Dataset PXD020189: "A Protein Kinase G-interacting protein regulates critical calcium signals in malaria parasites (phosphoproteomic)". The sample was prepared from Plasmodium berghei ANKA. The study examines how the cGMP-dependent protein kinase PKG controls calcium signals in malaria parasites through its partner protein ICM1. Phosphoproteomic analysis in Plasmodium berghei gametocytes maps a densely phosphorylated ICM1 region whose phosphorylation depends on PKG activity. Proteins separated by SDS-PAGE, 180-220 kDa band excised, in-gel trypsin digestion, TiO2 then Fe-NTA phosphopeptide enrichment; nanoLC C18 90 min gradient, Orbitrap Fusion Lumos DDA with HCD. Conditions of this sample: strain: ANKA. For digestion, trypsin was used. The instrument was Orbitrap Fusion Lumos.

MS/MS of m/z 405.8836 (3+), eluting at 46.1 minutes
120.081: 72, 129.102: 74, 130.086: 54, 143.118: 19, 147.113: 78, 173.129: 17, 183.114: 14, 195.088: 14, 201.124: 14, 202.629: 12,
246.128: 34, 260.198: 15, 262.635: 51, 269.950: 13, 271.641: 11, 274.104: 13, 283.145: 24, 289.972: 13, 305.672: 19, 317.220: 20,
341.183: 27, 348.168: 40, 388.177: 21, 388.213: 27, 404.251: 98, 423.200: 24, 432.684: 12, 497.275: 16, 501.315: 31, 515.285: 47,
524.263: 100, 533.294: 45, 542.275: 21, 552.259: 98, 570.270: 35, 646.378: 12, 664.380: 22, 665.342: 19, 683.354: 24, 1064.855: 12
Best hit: EVHGFLESGIK
Posterior probability: 0.99
Competing matches: none close
Modified residues: none; Calculated monoisotopic mass: 1214.6295 Da; Precursor mass error: -0.5 ppm; Share of listed intensity explained: 63%; Bonds covered: 7 of 10; Protein: Origin recognition complex subunit 1 (PBANKA_0602000, A0A509AH43); Position in protein: 642-652; Protein's organism: Plasmodium berghei
Fragment ions:
120.081  imm(F)
129.102  y1-H2O+
130.086  y1-NH3+
147.113  y1+
195.088  internal HG
201.124  a2+
202.629  y4++
260.198  y2+
274.104  internal ESG
317.220  y3+
348.168  b3-H2O+
404.251  y4+
423.200  b4+
515.285  y5-H2O+
533.294  y5+
542.275  a5+
552.259  b5-H2O+
570.270  b5+
646.378  y6+
665.342  b6-H2O+
683.354  b6+